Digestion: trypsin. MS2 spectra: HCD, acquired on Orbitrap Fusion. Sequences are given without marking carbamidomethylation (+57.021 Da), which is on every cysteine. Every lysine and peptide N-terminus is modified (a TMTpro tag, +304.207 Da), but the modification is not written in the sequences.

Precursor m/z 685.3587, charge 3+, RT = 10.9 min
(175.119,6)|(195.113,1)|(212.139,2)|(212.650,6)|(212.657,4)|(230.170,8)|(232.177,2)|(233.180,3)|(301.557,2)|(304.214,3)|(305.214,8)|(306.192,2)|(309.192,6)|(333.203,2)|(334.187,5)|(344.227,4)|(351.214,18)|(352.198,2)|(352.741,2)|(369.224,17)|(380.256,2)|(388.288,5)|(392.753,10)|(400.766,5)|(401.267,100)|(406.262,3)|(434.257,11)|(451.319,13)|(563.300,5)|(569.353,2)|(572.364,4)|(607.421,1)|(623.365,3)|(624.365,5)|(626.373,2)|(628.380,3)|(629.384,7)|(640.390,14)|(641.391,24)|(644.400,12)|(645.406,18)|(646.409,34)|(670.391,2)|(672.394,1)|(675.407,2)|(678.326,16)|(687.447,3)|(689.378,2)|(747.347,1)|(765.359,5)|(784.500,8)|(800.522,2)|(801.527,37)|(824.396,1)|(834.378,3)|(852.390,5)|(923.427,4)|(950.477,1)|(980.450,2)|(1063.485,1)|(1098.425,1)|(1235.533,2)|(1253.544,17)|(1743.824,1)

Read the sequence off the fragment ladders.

Taking the precursor at m/z 685.3587 with its charge of 3+, we get a neutral mass of 2053.054 Da.

Reading from the C-terminal end, the y series starts at water plus a proton (19.018):
y1 451.319: +432.301 = K(+304.21)
y2 607.421: +156.102 = R
y4 801.527: +194.106 = a gap consistent with P + P
Step from the final y ion to the whole peptide (MH+): 1252.53 = a stretch that the mass alone does not identify

b ions in order from the N-terminus, measured from a proton (1.007):
b1 434.257: +433.250 = E with the terminal +304.21
b2 563.300: +129.043 = E
b3 678.326: +115.026 = D
b4 765.359: +87.033 = S
b5 852.390: +87.031 = S
b6 923.427: +71.037 = A
b7 980.450: +57.023 = G
b ion 1253.544: +273.094 = a mass that would fit S + W

Reading, N- to C-terminus: EEDSSAG(273.094 Da)(194.106 Da)RK (unresolved stretches are given as masses).

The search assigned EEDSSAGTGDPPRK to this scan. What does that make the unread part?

Gap 273.094 -> TGD (273.096)
Gap 194.106 -> PP (194.106)
The whole peptide comes to 2053.057 Da, against 2053.054 measured.

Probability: 99%
Matched peaks:
451.319  y1
607.421  y2
304.214  y2(2+)
352.741  y3(2+)
801.527  y4
401.267  y4(2+)
434.257  b1
563.300  b2
678.326  b3
765.359  b4
852.390  b5
923.427  b6
980.450  b7
1253.544  b10
687.447  y3-17
344.227  y3-17(2+)
784.500  y4-17
392.753  y4-17(2+)
747.347  b4-18
834.378  b5-18
1063.485  b8-18
1235.533  b10-18
406.262  a1
824.396  a5
195.113  internal PP
351.214  internal PPR
305.214  cleaved tag